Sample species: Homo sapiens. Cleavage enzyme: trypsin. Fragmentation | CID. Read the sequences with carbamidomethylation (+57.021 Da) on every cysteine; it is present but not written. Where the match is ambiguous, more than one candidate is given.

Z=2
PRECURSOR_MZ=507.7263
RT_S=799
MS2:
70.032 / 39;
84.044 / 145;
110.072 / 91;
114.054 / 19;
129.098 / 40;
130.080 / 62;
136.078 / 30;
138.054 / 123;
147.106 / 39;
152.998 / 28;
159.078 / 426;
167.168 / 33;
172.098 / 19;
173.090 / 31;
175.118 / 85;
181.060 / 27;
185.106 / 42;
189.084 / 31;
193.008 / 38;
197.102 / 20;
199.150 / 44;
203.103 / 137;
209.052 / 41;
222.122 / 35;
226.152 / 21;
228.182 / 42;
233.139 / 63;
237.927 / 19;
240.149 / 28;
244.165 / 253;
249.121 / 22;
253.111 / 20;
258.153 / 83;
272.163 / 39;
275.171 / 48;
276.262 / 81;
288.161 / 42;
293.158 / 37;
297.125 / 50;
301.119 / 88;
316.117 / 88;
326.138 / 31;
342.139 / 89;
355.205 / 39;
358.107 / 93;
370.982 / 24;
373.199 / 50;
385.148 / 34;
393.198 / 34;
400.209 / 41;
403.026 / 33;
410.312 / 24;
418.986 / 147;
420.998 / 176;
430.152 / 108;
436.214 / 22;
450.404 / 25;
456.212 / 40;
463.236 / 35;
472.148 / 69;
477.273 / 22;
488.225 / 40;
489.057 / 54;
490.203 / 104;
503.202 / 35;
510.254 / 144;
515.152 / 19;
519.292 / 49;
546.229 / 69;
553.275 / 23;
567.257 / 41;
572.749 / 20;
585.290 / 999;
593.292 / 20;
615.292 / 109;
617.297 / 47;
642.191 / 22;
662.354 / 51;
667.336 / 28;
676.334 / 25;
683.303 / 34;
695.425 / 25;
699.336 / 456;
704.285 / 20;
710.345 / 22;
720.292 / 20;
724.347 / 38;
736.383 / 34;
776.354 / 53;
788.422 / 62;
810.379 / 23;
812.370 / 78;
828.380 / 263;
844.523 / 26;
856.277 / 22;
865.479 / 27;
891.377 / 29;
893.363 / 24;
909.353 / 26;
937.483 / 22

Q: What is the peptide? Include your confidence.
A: DAENPDEPK (prob. 90%)

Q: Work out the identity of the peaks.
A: {"y5": 585.290, "y6": 699.336, "a2": 159.078, "y7": 828.380, "y2": 244.165, "immonium E-H2O": 84.044, "b4": 430.152, "b3": 316.117, "y3-H2O": 355.205, "y7-H2O": 810.379}

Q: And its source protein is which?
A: Rab3 GTPase-activating protein non-catalytic subunit (RAB3GAP2, Q9H2M9), residues 964 to 972.

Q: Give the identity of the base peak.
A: That's y5 at m/z 585.290, in other words the last 5 residues (PDEPK), charge 1+.

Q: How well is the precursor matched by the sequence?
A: Computed m/z 507.7224, giving +7.8 ppm error.